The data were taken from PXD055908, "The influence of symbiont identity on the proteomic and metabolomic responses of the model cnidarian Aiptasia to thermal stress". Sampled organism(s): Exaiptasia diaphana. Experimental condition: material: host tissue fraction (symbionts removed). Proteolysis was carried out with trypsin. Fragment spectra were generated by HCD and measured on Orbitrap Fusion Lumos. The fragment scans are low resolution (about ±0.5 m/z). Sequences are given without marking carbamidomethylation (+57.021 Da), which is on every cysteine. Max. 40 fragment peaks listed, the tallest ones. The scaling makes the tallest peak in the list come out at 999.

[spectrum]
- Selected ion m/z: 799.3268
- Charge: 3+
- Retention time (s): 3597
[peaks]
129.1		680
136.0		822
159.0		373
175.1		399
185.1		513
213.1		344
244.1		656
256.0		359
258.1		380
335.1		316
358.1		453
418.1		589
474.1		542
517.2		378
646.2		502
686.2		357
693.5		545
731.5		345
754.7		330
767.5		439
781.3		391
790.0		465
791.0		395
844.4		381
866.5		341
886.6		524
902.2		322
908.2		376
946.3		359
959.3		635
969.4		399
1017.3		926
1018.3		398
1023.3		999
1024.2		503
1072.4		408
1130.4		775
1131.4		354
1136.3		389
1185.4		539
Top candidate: NEDDIQAACNELDDM[Oxidation]EVENR, 0.99
Monoisotopic mass: 2394.9540 Da
Share of listed intensity explained: 35%
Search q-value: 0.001
Source protein: RRM domain-containing protein (A0A913XN93)
Measured neutral mass: 2394.959 Da
Residues the ladder does not order: N1-E2, I5-C9, N10-E11, D14-M15, E18-N19
What each peak is:
175.1  y1
244.1  b2
418.1  y3
474.1  b4
517.2  y4
646.2  y5
908.2  y7
1017.3  b9
1018.3  b9 13C
1023.3  y8
1024.2  y8 13C
1136.3  y9